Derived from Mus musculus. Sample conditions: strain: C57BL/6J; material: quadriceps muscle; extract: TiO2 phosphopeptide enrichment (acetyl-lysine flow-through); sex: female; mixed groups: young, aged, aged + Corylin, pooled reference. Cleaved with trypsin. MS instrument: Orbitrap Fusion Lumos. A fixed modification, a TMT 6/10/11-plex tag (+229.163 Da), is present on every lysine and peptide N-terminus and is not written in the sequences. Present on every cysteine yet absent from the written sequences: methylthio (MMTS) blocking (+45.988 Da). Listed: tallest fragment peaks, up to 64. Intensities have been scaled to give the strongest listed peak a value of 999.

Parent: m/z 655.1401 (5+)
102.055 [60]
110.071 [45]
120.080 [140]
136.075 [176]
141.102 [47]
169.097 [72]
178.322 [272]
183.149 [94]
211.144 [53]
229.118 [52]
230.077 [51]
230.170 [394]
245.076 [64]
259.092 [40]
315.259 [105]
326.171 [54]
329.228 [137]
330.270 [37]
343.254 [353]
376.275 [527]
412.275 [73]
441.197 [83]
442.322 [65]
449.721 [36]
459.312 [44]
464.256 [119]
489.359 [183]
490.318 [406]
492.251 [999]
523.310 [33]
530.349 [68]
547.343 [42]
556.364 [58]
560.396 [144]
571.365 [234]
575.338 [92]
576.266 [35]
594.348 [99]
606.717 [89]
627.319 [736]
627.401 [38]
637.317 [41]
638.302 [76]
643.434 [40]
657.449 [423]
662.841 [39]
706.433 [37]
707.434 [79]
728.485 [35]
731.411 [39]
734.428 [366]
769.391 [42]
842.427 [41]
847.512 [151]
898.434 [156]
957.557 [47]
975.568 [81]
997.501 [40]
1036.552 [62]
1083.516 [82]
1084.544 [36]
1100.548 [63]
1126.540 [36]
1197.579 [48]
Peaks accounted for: y1 +K (376.275) | y2 +L (489.359) | y3 +A (560.396) | y4 +P (657.449) | y4(2+) (329.228) | y5 +A (728.485) | y7 +ND (957.557) | b1 +I (343.254) | b2 +V (442.322) | b3 +E (571.365) | b4 +Y (734.428) | b5 +L (847.512) | b6 +Q (975.568) | a1 (315.259) | a4 (706.433) | int GDG (230.077) | imm. E (102.055) | imm. Y (136.075) | whole tag (230.170)
Potential peptides:
1. IVEYLQSYDEITAMTGDGVNDAPALK (90%)
Modified residues: only the fixed ones; Mass error: -2.9 ppm; Intensity explained: 42%; Backbone bonds with an ion: 12 of 25; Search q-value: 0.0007; Source protein: Sarcoplasmic/endoplasmic reticulum calcium ATPase 1 (Atp2a1, Q8R429); Residues: 687-712; Measured neutral mass: 3270.664 Da; Stretches of unproven order: S7-V19, N20-D21